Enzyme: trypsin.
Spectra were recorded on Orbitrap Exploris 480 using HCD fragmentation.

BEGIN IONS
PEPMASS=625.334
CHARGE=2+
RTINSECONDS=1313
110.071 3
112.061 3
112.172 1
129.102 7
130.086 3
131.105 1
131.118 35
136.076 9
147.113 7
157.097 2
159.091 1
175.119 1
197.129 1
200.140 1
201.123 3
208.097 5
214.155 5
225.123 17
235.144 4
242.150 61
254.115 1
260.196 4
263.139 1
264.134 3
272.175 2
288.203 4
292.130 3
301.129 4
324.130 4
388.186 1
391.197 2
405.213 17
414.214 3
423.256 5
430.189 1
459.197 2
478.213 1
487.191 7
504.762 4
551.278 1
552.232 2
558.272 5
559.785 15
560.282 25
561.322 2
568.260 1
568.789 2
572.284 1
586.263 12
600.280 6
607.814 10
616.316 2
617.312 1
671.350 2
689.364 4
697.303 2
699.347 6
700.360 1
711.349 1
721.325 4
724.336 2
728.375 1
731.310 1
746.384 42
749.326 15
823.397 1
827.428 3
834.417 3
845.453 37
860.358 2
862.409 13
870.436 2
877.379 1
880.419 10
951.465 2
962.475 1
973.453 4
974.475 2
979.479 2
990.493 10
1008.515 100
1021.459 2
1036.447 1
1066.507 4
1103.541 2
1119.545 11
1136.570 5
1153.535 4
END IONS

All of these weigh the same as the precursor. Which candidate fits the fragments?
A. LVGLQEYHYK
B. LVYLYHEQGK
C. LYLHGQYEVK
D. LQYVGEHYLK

Final answer: D, LQYVGEHYLK. In terms of matched b and y ions, the counts are 4 for A, 4 for B, 4 for C and 12 for D.

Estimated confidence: secure
Matched peaks:
110.071: imm(H)
129.102: y1-H2O
130.086: y1-NH3
136.076: imm(Y)
147.113: y1
157.097: internal VG
214.155: a2
225.123: b2-NH3
235.144: internal YV-CO
242.150: b2
260.196: y2
263.139: internal YV
264.134: internal QY-CO
292.130: internal QY
301.129: internal HY
324.130: internal GEH
388.186: b3-NH3
391.197: internal QYV
405.213: b3
414.214: internal HYL
423.256: y3
487.191: internal GEHY
504.762: y8(2+)
559.785: y9-H2O(2+)
560.282: y9-NH3(2+)
568.789: y9(2+)
671.350: y5-H2O
689.364: y5
728.375: y6-H2O
746.384: y6
845.453: y7
1008.515: y8
1119.545: y9-NH3
1136.570: y9